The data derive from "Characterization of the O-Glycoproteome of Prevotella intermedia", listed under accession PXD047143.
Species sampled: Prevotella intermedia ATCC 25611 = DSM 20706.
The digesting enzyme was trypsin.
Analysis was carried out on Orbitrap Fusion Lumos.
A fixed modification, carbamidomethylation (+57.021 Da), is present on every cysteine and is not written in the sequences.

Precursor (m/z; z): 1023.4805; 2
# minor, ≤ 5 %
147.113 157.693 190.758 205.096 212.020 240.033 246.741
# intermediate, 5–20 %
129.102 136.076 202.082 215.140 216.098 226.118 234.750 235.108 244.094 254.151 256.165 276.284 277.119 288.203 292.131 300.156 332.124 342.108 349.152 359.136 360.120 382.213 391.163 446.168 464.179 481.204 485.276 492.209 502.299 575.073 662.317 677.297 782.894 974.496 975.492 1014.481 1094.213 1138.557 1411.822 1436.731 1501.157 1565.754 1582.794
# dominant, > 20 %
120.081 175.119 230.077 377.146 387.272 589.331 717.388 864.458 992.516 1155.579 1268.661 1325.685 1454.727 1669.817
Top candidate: NDFSQEGLYQFQSDVIR
Conf.: 0.99
Next best: nothing close
Modifications: none
Molecular formula: C90H132N24O31
Calculated monoisotopic mass: 2044.9490 Da
Mass error: -1.3 ppm
Intensity explained: 82%
Bonds covered: 15 of 16
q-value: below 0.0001
Order taken from the database: N1-D2
Interpreted peaks: imm. F = 120.081 | imm. Y = 136.076 | y1 = 175.119 | a2 = 202.082 | internal SQ = 216.098 | b2 = 230.077 | internal FS = 235.108 | y2 = 288.203 | internal YQ = 292.131 | internal EGL = 300.156 | a3 = 349.152 | b3-H2O = 359.136 | b3-NH3 = 360.120 | b3 = 377.146 | y3 = 387.272 | b4-H2O = 446.168 | b4 = 464.179 | y4-NH3 = 485.276 | internal FSQE = 492.209 | y4 = 502.299 | y5 = 589.331 | y6 = 717.388 | y13-H2O^2 = 782.894 | y7 = 864.458 | y8-NH3 = 975.492 | y8 = 992.516 | p-H2O^2 = 1014.481 | y9-NH3 = 1138.557 | y9 = 1155.579 | y10 = 1268.661 | y11 = 1325.685 | y12 = 1454.727 | y13-NH3 = 1565.754 | y13 = 1582.794 | y14 = 1669.817